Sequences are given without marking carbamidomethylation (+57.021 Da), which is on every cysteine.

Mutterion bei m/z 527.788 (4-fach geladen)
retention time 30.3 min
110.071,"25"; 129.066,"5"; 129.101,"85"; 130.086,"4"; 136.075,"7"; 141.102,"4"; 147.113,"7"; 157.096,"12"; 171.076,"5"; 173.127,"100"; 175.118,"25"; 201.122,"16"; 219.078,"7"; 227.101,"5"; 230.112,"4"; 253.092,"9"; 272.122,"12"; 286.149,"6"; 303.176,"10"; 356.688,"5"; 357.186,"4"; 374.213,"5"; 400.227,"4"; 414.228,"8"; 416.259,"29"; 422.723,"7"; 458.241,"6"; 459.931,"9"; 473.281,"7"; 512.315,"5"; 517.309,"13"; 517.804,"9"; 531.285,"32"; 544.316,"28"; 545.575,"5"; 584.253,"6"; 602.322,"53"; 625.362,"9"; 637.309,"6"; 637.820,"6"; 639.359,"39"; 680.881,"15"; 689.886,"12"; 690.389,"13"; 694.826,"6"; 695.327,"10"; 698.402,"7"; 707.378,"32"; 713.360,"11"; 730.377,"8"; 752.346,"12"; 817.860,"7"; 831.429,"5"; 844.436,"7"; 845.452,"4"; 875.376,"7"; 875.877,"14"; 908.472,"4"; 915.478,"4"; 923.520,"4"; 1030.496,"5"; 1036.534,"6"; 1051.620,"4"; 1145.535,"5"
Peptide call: KLQLERPVSPETQADLQR (90%)
Mods: none; Molecular formula: C90H154N28O30; Intensity explained: 34%; Cleavages seen: 8 of 17; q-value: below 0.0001; Species: Homo sapiens; Observed mass: 2107.123 Da
Annotated peaks:
602.322: y5
639.359: b11^2
531.285: y4
416.259: y3
175.118: y1
680.881: b12-H2O^2
517.309: b9-H2O^2
690.389: b12^2 isotope
689.886: b12^2
713.360: y6-NH3
303.176: y2
517.804: b9-NH3^2
730.377: y6
286.149: y2-NH3
356.688: y6-H2O^2
831.429: y7
1051.620: b9
Probable second peptide in the scan: SLGVDMDDKDDAHYAVQAR/4 at m/z 527.24, with b2 201.122, y3 374.213, y4 473.281, y5 544.316, y6 707.378, y7 844.436, y8 915.478, y9 1030.496

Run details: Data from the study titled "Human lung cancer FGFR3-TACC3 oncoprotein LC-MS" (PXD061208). Species of origin: Homo sapiens. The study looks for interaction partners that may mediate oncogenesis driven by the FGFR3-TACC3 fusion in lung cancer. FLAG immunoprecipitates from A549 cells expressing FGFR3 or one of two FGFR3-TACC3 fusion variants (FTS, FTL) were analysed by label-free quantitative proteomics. The sample: strain: A549; material: cell lysate immunoprecipitate; extract: anti-FLAG immunoprecipitation. The enzyme used for digestion was trypsin. Recorded with HCD fragmentation (instrument: Orbitrap Exploris 480).